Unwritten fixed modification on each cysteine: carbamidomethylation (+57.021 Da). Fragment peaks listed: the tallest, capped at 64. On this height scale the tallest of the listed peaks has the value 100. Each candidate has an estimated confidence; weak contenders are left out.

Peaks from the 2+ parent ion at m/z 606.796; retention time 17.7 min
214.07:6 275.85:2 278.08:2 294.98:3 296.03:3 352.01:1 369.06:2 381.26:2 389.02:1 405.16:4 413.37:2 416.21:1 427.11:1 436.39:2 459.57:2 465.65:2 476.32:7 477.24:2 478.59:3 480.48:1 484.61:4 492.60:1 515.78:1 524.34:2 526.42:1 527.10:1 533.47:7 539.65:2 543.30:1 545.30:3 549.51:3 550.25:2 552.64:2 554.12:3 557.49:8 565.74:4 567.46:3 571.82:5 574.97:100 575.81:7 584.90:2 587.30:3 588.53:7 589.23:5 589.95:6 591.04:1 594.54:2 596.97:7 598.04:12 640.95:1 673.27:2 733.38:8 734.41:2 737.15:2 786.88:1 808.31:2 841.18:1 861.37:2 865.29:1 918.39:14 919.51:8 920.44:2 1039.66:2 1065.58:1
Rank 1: FM(+15.99)GKQEATER, very high, 99%
Modifications: oxidation on M2 | Elemental formula: C50H81N15O18S | Monoisotopic mass: 1211.5605 Da | Matched intensity: 21% | Bond coverage: 4 of 9 | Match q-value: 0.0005 | Neutral mass: 1211.577 Da | Order not fixed by the main ion series: F1-M2, G3-K4, Q5-E6, T8-R10
Peaks accounted for: 405.16 (y_3) | 476.32 (y_4) | 733.38 (y_6) | 918.39 (y_8) | 294.98 (b_2) | 587.30 (y_5-18) | 598.04 (prec-18^2+) | 477.24 (y_4 isotope) | 734.41 (y_6 isotope) | 919.51 (y_8 isotope)

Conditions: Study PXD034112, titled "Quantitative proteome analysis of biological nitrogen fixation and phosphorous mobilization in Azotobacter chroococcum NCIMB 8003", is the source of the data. Label-free quantitative proteomics of the free-living diazotroph Azotobacter chroococcum grown under nitrogen-fixing (diazotrophic) and/or phosphorus-mobilizing conditions. Cells were sampled at matched growth and consumption rates to compare proteome changes between conditions. The dataset was later reanalysed to test how statistical methods affect functional enrichment. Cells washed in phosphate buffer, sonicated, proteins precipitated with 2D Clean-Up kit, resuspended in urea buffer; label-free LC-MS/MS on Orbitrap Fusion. Experimental condition: organism: Azotobacter chroococcum; strain: NCIMB 8003; material: cells. Proteolysis: trypsin. Acquired on Orbitrap Fusion with CID. Fragment masses are of low resolution, good to about 0.5 m/z.